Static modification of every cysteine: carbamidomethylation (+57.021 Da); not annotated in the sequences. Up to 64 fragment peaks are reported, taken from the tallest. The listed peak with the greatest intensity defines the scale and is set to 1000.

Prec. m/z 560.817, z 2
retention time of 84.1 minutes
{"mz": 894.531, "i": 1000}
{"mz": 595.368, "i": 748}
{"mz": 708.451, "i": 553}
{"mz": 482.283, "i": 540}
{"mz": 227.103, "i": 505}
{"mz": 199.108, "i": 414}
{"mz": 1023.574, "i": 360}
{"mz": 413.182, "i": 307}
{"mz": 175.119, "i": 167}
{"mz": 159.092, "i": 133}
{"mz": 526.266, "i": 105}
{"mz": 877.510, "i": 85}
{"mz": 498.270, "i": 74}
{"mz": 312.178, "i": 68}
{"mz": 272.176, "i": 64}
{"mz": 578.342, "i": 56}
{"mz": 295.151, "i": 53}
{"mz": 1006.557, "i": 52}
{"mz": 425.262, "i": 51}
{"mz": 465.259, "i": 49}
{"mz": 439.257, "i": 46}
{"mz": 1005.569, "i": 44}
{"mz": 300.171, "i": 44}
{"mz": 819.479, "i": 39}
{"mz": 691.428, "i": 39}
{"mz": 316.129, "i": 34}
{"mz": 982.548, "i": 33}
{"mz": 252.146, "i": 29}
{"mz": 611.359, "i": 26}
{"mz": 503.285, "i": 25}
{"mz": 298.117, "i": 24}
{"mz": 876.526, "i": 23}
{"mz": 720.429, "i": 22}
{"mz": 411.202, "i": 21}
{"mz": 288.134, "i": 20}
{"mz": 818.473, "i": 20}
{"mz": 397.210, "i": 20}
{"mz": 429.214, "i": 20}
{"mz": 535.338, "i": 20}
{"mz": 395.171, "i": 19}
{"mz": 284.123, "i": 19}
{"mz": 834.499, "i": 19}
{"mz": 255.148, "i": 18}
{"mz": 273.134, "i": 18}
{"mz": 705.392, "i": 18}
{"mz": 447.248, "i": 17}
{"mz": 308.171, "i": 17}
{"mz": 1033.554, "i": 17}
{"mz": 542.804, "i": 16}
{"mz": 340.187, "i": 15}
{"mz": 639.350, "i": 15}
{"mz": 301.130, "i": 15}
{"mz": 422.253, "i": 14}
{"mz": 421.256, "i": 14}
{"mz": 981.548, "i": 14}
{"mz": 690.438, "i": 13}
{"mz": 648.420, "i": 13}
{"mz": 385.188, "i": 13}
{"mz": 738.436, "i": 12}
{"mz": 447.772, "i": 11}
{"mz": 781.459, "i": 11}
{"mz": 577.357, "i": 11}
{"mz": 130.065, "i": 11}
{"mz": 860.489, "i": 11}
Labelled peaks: 159.092 = Imm-W; 175.119 = y1; 199.108 = a2; 227.103 = b2; 272.176 = int. WL-CO; 288.134 = int. EW-CO; 295.151 = y2-NH3; 298.117 = int. EW-H2O; 300.171 = int. WL; 308.171 = int. GLH; 312.178 = y2; 316.129 = int. EW; 385.188 = a3; 395.171 = b3-H2O; 411.202 = int. EWL-H2O; 413.182 = b3; 421.256 = int. LGLH; 425.262 = y3; 429.214 = int. EWL; 439.257 = y7-NH3++; 447.772 = y7++; 465.259 = y4-NH3; 482.283 = y4; 498.270 = a4; 503.285 = y8-H2O++; 526.266 = b4; 578.342 = y5-NH3; 595.368 = y5; 611.359 = a5; 639.350 = b5; 691.428 = y6-NH3; 708.451 = y6; 877.510 = y7-NH3; 894.531 = y7; 1005.569 = y8-H2O; 1023.574 = y8
Assignment: PEWLLGLHR (confidence 99%)
Bonds covered: 8 of 8
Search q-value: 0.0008
Source protein: Sestrin-2 (SESN2, P58004)
Location: 143-151
Precursor neutral mass: 1119.619 Da
Peptide ends: one end was not made by the enzyme
Residues the ladder does not order: none

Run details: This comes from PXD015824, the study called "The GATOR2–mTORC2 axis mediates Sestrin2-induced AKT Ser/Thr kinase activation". Sample: Homo sapiens. Sample conditions: strain: HepG2; material: cell lysate; extract: anti-Flag pull-down; time: 24 h after adenovirus. The enzyme used for digestion was trypsin. Which instrument and fragmentation? Orbitrap Fusion and HCD.